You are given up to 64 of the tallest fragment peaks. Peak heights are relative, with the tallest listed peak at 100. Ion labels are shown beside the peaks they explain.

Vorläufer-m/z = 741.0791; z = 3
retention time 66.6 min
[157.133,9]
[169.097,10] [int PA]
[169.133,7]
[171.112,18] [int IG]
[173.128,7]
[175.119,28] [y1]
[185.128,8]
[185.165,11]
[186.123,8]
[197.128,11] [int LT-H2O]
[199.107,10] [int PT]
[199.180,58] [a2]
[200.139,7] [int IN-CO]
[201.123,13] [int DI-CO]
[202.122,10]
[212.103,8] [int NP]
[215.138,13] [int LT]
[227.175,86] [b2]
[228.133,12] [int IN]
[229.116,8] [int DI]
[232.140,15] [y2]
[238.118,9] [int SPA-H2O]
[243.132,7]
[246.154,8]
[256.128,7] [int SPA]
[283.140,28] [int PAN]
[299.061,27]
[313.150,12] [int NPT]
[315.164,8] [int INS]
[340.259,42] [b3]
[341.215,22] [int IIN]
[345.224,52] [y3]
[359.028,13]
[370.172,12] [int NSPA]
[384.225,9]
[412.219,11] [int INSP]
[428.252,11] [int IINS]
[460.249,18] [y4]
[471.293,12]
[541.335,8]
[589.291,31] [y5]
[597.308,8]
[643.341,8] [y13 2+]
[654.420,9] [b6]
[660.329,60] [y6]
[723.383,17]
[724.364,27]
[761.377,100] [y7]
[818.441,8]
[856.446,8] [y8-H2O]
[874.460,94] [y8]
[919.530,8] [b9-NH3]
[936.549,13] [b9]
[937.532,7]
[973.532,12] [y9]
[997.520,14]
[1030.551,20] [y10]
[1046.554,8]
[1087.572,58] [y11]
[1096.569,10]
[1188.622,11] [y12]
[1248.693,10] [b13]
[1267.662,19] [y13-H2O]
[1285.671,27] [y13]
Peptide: LLIINSPANPTGGVLTAEDIGR
Certainty: uncertain, 50%
Not ruled out: LLILNSPANPTGGVLTAEDIGR, uncertain, 50%
I/L variants: identical fragment masses.
Precursor neutral mass: 2220.215 Da

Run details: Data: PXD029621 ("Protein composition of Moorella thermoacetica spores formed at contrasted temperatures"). Sample from Moorella thermoacetica ATCC 39073. Sample details: strain: ATCC 39073; material: spores; treatment: sporulation at 55 °C; medium: meat liver agar; extract: total spore protein extract. Enzyme used for proteolysis: trypsin. Tandem mass spectra were obtained on Exactive Plus by means of HCD fragmentation.